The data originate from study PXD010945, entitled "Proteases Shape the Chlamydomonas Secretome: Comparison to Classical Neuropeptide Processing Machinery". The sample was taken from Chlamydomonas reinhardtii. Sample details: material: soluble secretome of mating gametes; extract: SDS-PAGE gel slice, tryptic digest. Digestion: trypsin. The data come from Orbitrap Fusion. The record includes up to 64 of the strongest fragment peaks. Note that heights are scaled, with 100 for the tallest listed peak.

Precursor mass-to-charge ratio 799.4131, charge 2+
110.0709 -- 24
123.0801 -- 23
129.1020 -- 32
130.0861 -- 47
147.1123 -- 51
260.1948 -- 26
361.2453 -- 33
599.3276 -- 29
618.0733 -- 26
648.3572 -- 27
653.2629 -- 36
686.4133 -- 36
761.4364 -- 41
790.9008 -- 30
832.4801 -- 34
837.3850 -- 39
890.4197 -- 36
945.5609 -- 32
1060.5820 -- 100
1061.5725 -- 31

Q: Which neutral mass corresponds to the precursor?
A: Neutral mass: 1596.812 Da; formula: (m/z − 1.00728) × 2.

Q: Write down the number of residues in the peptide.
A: The peptide has 16 residues.

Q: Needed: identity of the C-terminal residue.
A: K, lysine.

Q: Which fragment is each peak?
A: {"y1 +K": 147.1123, "y2 +I": 260.1948, "y3 +T": 361.2453, "y6 +GTE": 648.3572, "y7 +L": 761.4364, "y8 +A": 832.4801, "y9 +L": 945.5609, "y10 +D": 1060.5820, "y11 2+ +H": 599.3276, "b7": 653.2629, "b9 +LA": 837.3850, "y1-H2O": 129.1020, "y1-NH3": 130.0861, "precursor-NH3 2+": 790.9008, "H immonium": 110.0709}

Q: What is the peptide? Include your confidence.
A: GNAGTHDLALGTETIK
Probability correct: 99%